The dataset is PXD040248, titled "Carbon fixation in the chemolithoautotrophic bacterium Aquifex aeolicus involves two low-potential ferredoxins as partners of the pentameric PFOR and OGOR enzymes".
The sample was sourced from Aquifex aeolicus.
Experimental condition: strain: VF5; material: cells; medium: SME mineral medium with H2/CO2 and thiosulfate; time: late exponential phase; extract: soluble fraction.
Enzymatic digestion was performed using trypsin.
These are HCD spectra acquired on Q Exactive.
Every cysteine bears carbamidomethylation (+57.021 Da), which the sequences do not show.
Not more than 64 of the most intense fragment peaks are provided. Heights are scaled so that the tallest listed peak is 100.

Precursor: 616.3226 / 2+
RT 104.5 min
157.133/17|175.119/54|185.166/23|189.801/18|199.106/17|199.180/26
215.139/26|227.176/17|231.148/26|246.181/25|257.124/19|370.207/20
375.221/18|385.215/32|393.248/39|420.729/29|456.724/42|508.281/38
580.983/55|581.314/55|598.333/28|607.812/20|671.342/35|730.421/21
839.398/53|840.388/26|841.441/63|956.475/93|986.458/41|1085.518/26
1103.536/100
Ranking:
1. KFDGLYDFVK (prob. 99%)
Theoretical neutral mass: 1230.6285 Da; Matched intensity: 48%; Cleavages seen: 8 of 9; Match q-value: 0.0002; Protein: DEAD/DEAH box helicase (aq_1328, O67347); Protein positions: 527-536; Taxon: Aquifex aeolicus
Identified fragments:
157.133/17 <?>|175.119/54 <?>|185.166/23 <?>|189.801/18 <?>|199.106/17 <?>|199.180/26 <?>
215.139/26 <?>|227.176/17 <?>|231.148/26 <?>|246.181/25 <y2+>|257.124/19 <?>|370.207/20 <?>
375.221/18 <?>|385.215/32 <?>|393.248/39 <y3+>|420.729/29 <?>|456.724/42 <?>|508.281/38 <y4+>
580.983/55 <?>|581.314/55 <?>|598.333/28 <?>|607.812/20 <precursor-NH3++>|671.342/35 <y5+>|730.421/21 <?>
839.398/53 <b7+>|840.388/26 <?>|841.441/63 <y7+>|956.475/93 <y8+>|986.458/41 <b8+>|1085.518/26 <b9+>
1103.536/100 <y9+>